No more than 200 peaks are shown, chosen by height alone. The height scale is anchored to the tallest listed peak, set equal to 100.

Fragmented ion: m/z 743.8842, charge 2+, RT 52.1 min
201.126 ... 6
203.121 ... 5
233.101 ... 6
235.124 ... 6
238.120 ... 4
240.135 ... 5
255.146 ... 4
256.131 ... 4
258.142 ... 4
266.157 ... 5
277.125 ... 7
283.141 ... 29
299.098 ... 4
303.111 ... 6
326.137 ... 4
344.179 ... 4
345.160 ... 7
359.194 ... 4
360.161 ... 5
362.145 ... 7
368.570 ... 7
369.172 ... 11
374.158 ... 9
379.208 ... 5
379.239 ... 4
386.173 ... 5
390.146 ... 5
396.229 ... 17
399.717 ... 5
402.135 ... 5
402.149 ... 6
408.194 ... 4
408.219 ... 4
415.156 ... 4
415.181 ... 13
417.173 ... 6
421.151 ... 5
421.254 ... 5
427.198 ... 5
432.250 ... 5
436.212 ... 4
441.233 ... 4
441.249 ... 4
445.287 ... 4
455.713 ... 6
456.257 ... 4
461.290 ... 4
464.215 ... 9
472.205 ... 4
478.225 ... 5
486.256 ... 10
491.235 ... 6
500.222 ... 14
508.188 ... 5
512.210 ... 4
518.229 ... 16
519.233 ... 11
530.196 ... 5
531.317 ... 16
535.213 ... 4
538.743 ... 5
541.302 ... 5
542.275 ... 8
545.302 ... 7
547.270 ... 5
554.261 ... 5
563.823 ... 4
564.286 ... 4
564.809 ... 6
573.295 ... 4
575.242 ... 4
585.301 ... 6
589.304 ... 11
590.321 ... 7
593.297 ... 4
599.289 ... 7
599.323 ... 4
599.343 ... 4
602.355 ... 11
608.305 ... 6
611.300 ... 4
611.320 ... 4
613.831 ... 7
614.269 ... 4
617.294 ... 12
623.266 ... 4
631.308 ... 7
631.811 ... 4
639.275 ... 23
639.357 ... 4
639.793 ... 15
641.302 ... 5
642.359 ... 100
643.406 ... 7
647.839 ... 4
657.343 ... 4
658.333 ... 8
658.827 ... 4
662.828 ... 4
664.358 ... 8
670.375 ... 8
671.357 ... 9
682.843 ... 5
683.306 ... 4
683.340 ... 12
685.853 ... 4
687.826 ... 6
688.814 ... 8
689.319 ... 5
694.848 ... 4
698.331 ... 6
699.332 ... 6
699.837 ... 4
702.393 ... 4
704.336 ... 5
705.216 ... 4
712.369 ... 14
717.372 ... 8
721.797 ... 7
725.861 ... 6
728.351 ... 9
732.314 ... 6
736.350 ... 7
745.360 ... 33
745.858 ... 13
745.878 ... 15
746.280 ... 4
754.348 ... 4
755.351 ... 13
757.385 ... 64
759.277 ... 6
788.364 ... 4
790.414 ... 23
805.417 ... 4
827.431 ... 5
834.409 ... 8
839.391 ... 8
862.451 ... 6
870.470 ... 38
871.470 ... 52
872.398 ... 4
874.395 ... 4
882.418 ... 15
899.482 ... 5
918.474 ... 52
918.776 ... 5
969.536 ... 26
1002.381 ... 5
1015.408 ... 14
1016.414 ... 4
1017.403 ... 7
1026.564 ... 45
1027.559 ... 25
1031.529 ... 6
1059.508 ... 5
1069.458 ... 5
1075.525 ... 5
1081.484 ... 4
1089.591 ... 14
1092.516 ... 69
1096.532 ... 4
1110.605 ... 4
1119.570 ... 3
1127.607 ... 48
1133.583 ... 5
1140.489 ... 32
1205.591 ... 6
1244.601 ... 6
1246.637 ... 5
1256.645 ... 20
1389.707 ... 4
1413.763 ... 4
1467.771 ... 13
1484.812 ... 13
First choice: VMETGVIDPEIQR (99%)
Chemical formula: C63H107N17O22S
Calculated monoisotopic mass: 1485.7497 Da
Precursor error: +2.8 ppm
Cleavages seen: 8 of 12
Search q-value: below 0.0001
From protein: Contactin-associated protein 1 (CNTNAP1, P78357)
Taxon: Homo sapiens
Neutral mass: 1485.754 Da
Order not fixed by the main ion series: V1-M2, E10-R13
Ion assignments: 545.302: y4; 642.359: y5; 757.385: y6; 870.470: y7; 969.536: y8; 1026.564: y9; 1127.607: y10; 1256.645: y11; 360.161: b3; 518.229: b5; 617.294: b6; 500.222: b5-H2O; 599.289: b6-H2O; 712.369: b7-H2O; 203.121: a2; 589.304: a6; 519.233: b5 M+1; 1027.559: y9 M+1

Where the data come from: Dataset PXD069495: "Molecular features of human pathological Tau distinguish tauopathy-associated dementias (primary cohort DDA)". Sample origin: Homo sapiens. Sample details: material: cerebral cortex; clinical group: Alzheimer disease; extract: sarkosyl-insoluble fraction. The peptides result from digestion with trypsin. Instrument: timsTOF Pro.